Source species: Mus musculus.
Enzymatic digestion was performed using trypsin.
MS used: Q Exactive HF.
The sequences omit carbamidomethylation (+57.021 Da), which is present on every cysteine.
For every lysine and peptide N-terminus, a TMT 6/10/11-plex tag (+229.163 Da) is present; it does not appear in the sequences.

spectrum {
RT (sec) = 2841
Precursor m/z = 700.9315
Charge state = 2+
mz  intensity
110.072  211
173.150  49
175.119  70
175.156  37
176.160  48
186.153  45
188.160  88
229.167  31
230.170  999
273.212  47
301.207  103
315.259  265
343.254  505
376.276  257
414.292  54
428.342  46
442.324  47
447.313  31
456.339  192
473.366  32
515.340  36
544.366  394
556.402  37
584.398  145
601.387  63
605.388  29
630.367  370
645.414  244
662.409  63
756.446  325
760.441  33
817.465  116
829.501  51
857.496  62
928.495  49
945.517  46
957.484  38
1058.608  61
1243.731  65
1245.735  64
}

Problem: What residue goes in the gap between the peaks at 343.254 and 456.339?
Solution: The interval measures 113.085 and matches leucine or isoleucine (L/I), residue mass 113.084.

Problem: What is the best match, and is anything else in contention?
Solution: LLQGDTPAK (prob. 0.99)

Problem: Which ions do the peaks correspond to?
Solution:
m/z 230.17: tag ion
m/z 343.25: b1
m/z 544.37: y3
m/z 756.45: b5
m/z 315.26: a1
m/z 376.28: y1
m/z 645.41: y4
m/z 456.34: b2
m/z 584.40: b3
m/z 817.47: y6
m/z 857.50: b6
m/z 1058.61: y8
m/z 829.50: a6
m/z 928.50: y7-NH3
m/z 945.52: y7
m/z 428.34: a2
m/z 556.40: a3
m/z 760.44: y5
m/z 447.31: y2

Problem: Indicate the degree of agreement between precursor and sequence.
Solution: Calculation gives m/z 700.9293, hence an error of +3.1 ppm.